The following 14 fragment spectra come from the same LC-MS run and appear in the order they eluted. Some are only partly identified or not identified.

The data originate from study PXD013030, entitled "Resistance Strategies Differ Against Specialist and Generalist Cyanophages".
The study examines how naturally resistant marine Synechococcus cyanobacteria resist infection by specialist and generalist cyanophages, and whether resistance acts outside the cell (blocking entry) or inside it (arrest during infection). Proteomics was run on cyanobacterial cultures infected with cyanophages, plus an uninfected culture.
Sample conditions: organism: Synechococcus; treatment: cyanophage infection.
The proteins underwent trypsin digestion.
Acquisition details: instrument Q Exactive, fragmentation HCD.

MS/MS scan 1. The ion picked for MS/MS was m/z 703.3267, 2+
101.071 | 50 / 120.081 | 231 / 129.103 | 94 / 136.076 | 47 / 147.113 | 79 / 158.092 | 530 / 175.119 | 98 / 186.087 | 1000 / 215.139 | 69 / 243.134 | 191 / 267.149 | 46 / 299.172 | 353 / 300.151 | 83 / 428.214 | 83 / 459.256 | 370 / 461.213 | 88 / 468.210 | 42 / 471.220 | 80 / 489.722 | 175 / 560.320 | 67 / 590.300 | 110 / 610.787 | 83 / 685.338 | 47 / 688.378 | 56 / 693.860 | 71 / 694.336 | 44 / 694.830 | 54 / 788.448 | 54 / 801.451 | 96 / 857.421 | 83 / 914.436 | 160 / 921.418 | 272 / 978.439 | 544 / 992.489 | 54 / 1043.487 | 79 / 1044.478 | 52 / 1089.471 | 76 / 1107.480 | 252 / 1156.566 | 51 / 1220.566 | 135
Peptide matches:
1) (cam)-GALEGPSM(ox)MPGGTK: 0.55
Assigned peaks:
186.087  b2
978.439  y10
158.092  a2
459.256  y5
299.172  b3
921.418  y9
1107.480  y11
243.134  internal LE
489.722  y10 2+
914.436  y10-CH4SO
1220.566  y12
590.300  y6
129.103  y1-H2O
461.213  y9 2+
857.421  y9-CH4SO
610.787  y12 2+
428.214  b4
147.113  y1
1043.487  y11-CH4SO
1089.471  y11-H2O
215.139  internal LE-CO
1156.566  y12-CH4SO

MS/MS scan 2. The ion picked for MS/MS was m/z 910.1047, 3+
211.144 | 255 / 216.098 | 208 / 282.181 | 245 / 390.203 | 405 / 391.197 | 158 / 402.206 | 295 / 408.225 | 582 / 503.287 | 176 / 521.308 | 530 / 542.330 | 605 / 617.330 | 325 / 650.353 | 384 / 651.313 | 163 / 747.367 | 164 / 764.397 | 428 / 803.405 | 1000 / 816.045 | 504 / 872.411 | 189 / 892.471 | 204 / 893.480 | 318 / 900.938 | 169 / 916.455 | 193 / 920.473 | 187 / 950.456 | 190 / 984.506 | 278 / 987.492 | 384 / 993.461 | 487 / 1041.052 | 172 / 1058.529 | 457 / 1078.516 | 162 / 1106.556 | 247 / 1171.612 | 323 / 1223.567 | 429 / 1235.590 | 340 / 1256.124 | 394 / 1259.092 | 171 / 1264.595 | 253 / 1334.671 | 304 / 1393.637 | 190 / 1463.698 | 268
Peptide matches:
1) SQGDEEIQAHELVDRDGGVFQQLR picked at isotope +2: 0.45
2) SQ(deam)GDEEIQAHELVDRDGGVFQQLR picked at isotope +1: 0.15
The 1 Da shift has two readings: isotope or deamidation.
Assigned peaks under the best match:
1256.124  y22 2+
984.506  y17 2+
216.098  b2
920.473  y16 2+
1041.052  y18 2+

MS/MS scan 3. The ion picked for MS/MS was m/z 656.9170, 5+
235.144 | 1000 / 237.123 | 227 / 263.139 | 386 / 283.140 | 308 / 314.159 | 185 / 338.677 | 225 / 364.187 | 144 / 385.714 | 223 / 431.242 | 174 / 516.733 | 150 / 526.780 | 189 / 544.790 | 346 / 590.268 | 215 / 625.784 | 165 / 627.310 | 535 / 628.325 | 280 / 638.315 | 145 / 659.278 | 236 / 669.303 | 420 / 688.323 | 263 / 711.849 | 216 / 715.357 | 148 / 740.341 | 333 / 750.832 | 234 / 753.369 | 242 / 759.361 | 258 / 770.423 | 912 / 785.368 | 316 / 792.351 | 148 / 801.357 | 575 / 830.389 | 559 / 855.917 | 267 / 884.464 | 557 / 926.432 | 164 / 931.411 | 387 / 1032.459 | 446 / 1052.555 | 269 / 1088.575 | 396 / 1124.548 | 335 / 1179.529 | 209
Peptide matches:
1) AKEIADSDPGKYFM(ox)PGQFDNPANPEIHFK picked at isotope +1: 0.90
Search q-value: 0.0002
Assigned peaks:
770.423  y6
830.389  b8
884.464  y7
740.341  internal PGKYFM(ox)
785.368  b14 2+
283.140  internal PGQ
628.325  b6
1052.555  y9
855.917  y15 2+
659.278  internal PGQFDN
385.714  y6 2+
711.849  b13 2+
526.780  y9 2+
431.242  y3
926.432  b17 2+
715.357  b7
638.315  b12 2+

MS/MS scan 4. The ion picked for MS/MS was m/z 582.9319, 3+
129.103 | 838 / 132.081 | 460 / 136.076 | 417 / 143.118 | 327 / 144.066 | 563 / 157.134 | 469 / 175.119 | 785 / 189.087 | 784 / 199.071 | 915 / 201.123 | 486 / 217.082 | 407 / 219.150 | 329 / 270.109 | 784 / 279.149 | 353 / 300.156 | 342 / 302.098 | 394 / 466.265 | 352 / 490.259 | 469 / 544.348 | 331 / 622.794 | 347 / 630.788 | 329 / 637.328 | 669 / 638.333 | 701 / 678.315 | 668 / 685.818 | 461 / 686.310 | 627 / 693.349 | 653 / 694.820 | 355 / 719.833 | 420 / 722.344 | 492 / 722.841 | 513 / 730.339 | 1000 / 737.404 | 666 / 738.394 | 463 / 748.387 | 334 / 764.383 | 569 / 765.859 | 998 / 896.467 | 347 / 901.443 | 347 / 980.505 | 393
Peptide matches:
1) DTAAQETEHAFAH(ox)FR: 0.70
Assigned peaks:
730.339  y12 2+
765.859  y13 2+
199.071  b2-H2O
175.119  y1
189.087  a2
270.109  b3-H2O
693.349  y5
686.310  y11-NH3 2+
764.383  y6
685.818  y11-H2O 2+
217.082  b2
694.820  y11 2+
901.443  y7
630.788  y10 2+

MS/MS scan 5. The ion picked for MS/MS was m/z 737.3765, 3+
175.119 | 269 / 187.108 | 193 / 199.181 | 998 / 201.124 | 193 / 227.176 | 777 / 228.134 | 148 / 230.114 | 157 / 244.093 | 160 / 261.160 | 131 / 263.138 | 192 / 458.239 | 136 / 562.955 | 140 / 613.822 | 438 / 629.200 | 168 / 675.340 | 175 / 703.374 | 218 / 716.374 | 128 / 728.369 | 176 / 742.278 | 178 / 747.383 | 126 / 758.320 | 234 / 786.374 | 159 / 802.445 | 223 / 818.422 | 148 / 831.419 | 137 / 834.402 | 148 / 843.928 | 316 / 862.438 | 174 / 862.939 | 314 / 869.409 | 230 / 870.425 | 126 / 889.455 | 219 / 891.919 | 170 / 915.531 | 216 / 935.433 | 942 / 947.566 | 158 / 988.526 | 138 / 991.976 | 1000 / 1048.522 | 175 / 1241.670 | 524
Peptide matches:
1) LLISDC(cam)EHPGVVAAC(cam)VELAR picked at isotope +1: 0.99
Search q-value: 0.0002
Assigned peaks:
991.976  y18 2+
199.181  a2
935.433  y17 2+
227.176  b2
1241.670  y12
175.119  y1
889.455  y8
201.124  internal IS
1048.522  y19 2+
891.919  y16 2+
834.402  y15 2+
818.422  y7
988.526  y9
747.383  y6

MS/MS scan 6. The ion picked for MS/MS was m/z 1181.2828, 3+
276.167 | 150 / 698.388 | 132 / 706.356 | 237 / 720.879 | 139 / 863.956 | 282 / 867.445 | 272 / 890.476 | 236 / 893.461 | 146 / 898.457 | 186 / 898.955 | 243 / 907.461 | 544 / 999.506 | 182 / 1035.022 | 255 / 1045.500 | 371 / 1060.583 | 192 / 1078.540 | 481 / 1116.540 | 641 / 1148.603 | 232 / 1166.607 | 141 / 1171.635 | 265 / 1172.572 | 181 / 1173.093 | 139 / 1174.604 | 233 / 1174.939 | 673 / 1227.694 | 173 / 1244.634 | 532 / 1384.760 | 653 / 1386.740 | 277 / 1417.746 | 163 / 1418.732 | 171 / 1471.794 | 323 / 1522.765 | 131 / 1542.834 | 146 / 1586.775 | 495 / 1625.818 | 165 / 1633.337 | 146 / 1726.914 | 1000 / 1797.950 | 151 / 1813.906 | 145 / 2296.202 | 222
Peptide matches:
1) RSAASGSAGGGSVAKPVSNTAP(ox)AASPVQGIALGMIETR picked at isotope +2: 0.90
Assigned peaks:
1726.914  y17
1174.939  precursor-NH3 3+
1384.760  y13
1116.540  b14
907.461  b21 2+
1244.634  b15
1078.540  b25 2+
1045.500  b13
1471.794  y14
863.956  y17 2+
1035.022  b24 2+
898.955  b21-NH3 2+
706.356  y6
890.476  y8
1174.604  precursor-H2O 3+
1148.603  y23 2+
2296.202  y23
1060.583  y10
898.457  b21-H2O 2+
999.506  b23 2+
1417.746  b32 2+
1797.950  y18
276.167  y2
1542.834  y15
1813.906  b21
720.879  b17 2+

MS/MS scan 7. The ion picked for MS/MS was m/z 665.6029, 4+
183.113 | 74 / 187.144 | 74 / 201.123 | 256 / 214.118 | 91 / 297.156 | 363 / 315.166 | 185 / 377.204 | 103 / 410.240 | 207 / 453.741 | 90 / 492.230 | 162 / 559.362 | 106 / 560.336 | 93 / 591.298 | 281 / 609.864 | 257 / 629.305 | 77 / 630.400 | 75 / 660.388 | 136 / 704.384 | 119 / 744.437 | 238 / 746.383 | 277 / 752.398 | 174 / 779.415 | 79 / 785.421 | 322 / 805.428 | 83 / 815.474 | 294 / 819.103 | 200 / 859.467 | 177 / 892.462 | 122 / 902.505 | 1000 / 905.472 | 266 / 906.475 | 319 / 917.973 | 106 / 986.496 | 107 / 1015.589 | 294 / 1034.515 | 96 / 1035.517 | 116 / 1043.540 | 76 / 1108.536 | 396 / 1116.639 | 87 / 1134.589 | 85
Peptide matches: none found

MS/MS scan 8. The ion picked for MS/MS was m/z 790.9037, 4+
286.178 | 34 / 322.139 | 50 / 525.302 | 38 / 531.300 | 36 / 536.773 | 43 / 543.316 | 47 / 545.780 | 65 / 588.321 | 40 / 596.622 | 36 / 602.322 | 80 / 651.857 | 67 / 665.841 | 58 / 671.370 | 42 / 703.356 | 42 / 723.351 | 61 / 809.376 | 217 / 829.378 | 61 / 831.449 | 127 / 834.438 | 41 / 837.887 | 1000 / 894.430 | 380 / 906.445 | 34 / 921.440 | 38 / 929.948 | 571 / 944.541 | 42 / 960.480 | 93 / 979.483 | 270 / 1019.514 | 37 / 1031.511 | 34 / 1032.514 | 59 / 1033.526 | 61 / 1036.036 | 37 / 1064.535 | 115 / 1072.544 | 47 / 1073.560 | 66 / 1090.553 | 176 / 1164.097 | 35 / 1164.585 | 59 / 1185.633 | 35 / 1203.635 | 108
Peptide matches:
1) ALTTGVQYAQGLVALGGDDEQLEKDNNK(cam)R: 0.50
2) ALTTGVQYAQGLVALGGDDEQLEKD(cam)NNKR: 0.15
3) ALTTGVQYAQGLVALGGDDEQLEK(cam)DNNKR: 0.05
Positional isomers that this scan does not fully resolve.
Assigned peaks under the best match:
837.887  y14 2+
929.948  y16 2+
894.430  y15 2+
979.483  y17 2+
809.376  y13 2+
1090.553  b11
831.449  y6
1064.535  y19 2+
1203.635  b12
960.480  y7
1073.560  y8
829.378  y14-NH3 2+
1033.526  b10
723.351  y11 2+
665.841  y10 2+
1072.544  b11-H2O
543.316  b6
703.356  y5
671.370  b7
834.438  b8
588.321  y4
921.440  y16-NH3 2+
525.302  b6-H2O
1036.036  y18 2+
596.622  y15 3+
1185.633  b12-H2O
1164.097  y21 2+
906.445  y24 3+
286.178  b3

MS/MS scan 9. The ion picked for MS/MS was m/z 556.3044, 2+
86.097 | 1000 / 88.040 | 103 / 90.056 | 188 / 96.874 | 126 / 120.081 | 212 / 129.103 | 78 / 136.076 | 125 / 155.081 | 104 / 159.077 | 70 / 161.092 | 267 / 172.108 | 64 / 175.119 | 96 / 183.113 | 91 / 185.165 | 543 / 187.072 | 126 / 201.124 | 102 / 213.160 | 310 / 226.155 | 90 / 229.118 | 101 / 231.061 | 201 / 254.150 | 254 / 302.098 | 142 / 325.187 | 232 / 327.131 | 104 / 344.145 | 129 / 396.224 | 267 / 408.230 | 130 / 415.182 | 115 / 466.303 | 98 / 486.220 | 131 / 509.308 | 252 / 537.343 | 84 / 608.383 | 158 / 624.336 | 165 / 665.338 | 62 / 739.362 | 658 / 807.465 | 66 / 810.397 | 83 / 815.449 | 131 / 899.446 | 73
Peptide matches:
1) VLPGVAALN(deam)DAA: 0.95
Precursor mass error: +1.9 ppm; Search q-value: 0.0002
Assigned peaks:
86.097  immonium L/I
185.165  a2
213.160  b2
161.092  y2
396.224  internal PGVAA
254.150  internal PGV
509.308  internal PGVAAL
325.187  internal PGVA
90.056  y1
608.383  b7
302.098  internal N(deam)DA
486.220  y5-H2O
344.145  internal LN(deam)D
415.182  internal ALN(deam)D
88.040  immonium D
466.303  b5
537.343  b6
899.446  y10

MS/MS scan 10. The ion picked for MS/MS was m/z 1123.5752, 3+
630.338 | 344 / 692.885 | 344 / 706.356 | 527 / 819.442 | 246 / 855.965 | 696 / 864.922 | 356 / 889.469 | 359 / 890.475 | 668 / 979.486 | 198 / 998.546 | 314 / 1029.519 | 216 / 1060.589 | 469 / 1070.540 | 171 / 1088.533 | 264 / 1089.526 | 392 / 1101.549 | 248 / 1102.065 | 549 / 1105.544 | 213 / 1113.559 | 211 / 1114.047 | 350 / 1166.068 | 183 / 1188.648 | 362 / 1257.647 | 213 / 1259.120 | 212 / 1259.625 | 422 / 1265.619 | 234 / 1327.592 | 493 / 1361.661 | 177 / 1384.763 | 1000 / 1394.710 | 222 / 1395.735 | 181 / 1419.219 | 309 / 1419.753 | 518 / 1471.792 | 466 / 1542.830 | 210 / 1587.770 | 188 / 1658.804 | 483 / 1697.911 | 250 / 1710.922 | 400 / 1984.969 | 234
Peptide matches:
1) SAASGSAGGGSVAKPVSN(deam)TAPAASPVQGIALGMIETR: 0.75
Assigned peaks:
1384.763  y13
855.965  y17 2+
890.475  y8
706.356  y6
1658.804  b20
1060.589  y10
1471.792  y14
1710.922  y17
1188.648  y11
692.885  y13 2+
1088.533  b14
819.442  y7
1984.969  b24
1542.830  y15
1587.770  b19

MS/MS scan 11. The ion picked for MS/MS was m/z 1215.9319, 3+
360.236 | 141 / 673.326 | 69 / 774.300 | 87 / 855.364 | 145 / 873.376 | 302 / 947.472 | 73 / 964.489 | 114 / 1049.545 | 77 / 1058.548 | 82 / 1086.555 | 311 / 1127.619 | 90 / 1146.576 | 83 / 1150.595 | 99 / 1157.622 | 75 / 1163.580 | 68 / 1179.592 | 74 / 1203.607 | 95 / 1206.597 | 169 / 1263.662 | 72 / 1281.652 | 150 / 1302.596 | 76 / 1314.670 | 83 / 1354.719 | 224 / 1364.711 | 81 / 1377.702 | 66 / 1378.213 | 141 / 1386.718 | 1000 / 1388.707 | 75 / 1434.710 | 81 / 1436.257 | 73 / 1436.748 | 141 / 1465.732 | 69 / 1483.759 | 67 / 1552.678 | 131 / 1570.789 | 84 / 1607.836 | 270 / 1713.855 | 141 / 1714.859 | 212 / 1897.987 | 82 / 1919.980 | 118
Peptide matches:
1) ELEGGC(cam)QVPIGVNSQINNEELTLTGM(ox)VASLDGKR picked at isotope +1: 0.90
Assigned peaks:
1386.718  y26 2+
873.376  b8
1354.719  y26-CH4SO 2+
1281.652  y24 2+
855.364  b8-H2O
1378.213  y26-NH3 2+
360.236  y3
1436.748  y27 2+ M+1
1150.595  y11
1203.607  y22 2+
774.300  b7
1146.576  y21 2+
1364.711  y13
1049.545  y10
1436.257  y27 2+
1263.662  y12
1377.702  y26-H2O 2+

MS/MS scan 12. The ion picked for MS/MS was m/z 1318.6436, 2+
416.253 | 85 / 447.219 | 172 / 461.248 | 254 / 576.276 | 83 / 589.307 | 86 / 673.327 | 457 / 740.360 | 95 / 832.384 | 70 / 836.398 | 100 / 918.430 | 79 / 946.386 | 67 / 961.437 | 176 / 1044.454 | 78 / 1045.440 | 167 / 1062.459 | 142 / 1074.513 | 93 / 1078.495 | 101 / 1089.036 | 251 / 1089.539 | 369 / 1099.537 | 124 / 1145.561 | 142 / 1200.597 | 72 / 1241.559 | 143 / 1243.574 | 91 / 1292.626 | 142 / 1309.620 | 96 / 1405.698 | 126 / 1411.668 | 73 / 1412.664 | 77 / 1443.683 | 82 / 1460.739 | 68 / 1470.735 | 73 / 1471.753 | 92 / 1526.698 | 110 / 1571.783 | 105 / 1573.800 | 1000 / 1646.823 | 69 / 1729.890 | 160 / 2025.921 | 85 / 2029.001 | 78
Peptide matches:
1) WEYQNGQGVPALFAIEQDASGQAR picked at isotope +1: 0.90
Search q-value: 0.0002
Assigned peaks:
1573.800  y15
961.437  y9
1045.440  b9-NH3
1729.890  y17
1062.459  b9
1145.561  y11
1292.626  y12
1405.698  y13
1309.620  precursor-NH3 2+
1074.513  y10
589.307  y6
2029.001  y20
1044.454  b9-H2O
832.384  y8
946.386  b8-NH3

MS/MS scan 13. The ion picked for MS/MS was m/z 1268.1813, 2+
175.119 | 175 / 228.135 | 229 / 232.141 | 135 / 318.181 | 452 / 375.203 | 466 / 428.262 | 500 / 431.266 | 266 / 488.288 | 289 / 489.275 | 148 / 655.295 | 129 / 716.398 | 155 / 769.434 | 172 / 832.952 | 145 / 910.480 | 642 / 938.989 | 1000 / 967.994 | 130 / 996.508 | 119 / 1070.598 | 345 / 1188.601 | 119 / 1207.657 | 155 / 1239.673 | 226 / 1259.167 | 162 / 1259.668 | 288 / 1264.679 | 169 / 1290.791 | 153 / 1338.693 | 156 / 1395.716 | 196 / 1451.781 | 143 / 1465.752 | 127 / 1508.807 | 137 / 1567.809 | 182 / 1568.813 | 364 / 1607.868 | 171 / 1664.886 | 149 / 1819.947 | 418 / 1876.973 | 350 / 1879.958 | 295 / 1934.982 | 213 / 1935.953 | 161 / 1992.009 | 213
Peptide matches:
1) (cam)-GLFIIDPDGVIMHSTINNLPVGR: 0.65
Assigned peaks:
910.480  y17 2+
428.262  y4
375.203  b3
1819.947  y17
1070.598  y10
488.288  b4
1259.668  precursor-NH3 2+
228.135  b2
1934.982  y18
175.119  y1
769.434  y7
1607.868  y15
1259.167  precursor-H2O 2+
1338.693  y12
716.398  b6
1207.657  y11
489.275  internal FIID
1451.781  y13
232.141  y2
967.994  y18 2+
1465.752  b13

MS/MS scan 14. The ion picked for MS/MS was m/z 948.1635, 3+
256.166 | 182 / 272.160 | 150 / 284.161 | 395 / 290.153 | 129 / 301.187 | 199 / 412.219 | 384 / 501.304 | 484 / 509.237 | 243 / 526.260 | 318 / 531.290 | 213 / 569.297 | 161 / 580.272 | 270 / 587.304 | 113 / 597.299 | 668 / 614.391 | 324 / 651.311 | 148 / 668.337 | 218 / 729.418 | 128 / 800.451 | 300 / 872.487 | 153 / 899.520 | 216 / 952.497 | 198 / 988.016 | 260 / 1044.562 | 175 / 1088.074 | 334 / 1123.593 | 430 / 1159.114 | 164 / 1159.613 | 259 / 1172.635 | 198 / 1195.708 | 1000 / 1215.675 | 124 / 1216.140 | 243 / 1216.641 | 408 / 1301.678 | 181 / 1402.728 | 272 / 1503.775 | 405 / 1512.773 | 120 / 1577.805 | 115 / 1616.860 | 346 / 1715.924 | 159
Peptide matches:
1) (+26)-SGLQNAASIAGMVLTTEC(cam)IVADLPEKK: 0.90
Precursor mass error: +2.5 ppm; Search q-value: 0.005
Assigned peaks:
597.299  b6
501.304  y4
1123.593  y21 2+
1216.641  y23 2+ M+1
1503.775  y13
284.161  b3
412.219  b4
1616.860  y14
1088.074  y20 2+
614.391  y5
526.260  b5
800.451  y7
1402.728  y12
580.272  b6-NH3
988.016  y18 2+
1159.613  y22 2+ M+1
1216.140  y23 2+
509.237  b5-NH3
668.337  b7
899.520  y8
1172.635  y10
952.497  y17 2+
256.166  a3
1301.678  y11
1044.562  y19 2+
1159.114  y22 2+
1715.924  y15
272.160  internal ASI
651.311  b7-NH3
729.418  y6